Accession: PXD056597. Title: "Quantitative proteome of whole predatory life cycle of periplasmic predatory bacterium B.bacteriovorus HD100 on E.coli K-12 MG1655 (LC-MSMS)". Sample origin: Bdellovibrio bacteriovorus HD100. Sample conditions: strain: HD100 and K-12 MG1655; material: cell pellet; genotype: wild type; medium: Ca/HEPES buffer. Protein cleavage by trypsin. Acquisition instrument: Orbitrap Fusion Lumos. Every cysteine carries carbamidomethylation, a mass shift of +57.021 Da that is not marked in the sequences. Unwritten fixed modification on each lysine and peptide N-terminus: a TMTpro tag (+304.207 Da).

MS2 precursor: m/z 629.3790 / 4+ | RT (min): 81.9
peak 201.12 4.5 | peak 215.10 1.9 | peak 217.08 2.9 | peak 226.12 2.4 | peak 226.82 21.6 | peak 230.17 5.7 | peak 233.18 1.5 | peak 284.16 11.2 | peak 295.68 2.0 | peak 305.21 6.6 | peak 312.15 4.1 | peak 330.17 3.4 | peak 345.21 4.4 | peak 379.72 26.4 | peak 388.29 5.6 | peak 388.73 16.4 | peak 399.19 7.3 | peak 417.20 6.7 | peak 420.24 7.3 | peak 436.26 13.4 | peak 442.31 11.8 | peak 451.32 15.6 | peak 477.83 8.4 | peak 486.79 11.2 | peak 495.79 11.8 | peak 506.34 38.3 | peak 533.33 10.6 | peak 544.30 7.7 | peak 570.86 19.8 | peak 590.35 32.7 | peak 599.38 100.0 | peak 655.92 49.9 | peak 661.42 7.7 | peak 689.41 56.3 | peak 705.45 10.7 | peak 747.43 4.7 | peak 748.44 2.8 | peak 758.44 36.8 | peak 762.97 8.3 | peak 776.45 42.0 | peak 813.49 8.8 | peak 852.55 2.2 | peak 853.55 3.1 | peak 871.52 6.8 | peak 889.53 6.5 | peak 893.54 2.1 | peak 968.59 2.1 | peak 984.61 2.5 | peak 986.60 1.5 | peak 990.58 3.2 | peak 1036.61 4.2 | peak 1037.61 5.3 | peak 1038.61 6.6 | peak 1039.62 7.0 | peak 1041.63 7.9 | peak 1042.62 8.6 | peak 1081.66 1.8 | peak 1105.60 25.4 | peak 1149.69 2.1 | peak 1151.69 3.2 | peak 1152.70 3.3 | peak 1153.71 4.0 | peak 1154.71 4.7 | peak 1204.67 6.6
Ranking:
1. DLGVSLTDVIGEGAKK (0.99)
Modified residues: only the fixed ones; Elemental formula: C93[13C]21H195N21[15N]6O34; Calculated monoisotopic mass: 2513.4886 Da; Share of listed intensity explained: 71%; Bond coverage: 15 of 15; From protein: S1 motif domain-containing protein (Bd0954, Q6MPA5); Protein positions: 581-596; Protein's organism: Bdellovibrio bacteriovorus; Neutral mass: 2513.487 Da
Annotation: int(SL) 201.12, int(DV) 215.10, int(TD) 217.08, intact tag 305.21, int(LTD-H2O) 312.15, int(LTD) 330.17, int(SLTD) 417.20, b(1) 420.24, y(2) 2+ 442.31, y(1) 451.32, y(3) 2+ 477.83, y(4) 2+ 506.34, b(2) 533.33, y(5) 2+ 570.86, b(3) 590.35, y(6) 2+ 599.38, y(7) 2+ 655.92, a(4) 661.42, b(4) 689.41, y(8) 2+ 705.45, b(5)-H2O 758.44, y(9) 2+ 762.97, b(5) 776.45, y(10) 2+ 813.49, b(6)-H2O 871.52, b(6) 889.53, b(7) 990.58, y(15)-NH3 2+ 1039.62, b(8) 1105.60, b(9) 1204.67